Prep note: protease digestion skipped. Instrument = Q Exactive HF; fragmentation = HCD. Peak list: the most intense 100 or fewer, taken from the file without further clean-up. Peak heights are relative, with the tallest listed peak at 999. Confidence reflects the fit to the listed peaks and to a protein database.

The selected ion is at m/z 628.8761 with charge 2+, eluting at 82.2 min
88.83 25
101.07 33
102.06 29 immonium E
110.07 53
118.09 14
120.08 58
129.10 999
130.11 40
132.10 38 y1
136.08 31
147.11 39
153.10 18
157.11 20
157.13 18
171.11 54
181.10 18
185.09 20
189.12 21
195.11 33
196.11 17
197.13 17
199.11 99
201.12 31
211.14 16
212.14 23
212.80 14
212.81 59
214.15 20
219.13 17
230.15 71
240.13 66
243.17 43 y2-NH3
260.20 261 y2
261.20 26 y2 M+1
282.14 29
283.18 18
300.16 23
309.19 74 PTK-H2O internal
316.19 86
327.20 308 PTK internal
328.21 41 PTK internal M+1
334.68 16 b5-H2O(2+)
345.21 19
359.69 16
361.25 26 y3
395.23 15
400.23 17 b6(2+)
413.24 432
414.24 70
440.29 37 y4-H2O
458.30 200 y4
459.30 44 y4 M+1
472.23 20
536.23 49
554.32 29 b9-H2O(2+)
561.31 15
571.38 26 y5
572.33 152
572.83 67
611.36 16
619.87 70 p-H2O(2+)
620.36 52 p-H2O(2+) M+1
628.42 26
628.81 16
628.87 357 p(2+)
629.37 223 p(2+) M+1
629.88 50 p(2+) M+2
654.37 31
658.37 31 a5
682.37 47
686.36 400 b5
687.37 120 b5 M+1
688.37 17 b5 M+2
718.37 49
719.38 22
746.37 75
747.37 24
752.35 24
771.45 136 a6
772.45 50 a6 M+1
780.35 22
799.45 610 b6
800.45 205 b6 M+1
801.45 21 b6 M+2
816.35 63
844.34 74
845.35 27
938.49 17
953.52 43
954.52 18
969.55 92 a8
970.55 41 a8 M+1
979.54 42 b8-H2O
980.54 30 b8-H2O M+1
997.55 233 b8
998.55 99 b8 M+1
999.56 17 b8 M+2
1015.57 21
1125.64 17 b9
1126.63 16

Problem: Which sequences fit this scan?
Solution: RLWTEIPTKI
Confidence: 0.99

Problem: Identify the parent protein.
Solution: Inositol 1,4,5-trisphosphate-gated calcium channel ITPR2 (ITPR2, Q14571), residues 802 to 811.

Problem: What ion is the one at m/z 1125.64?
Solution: Peak m/z 1125.64 -> b9: the first 9 residues (RLWTEIPTK), charge 1+.

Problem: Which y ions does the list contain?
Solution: y1, y2, y3, y4 and y5.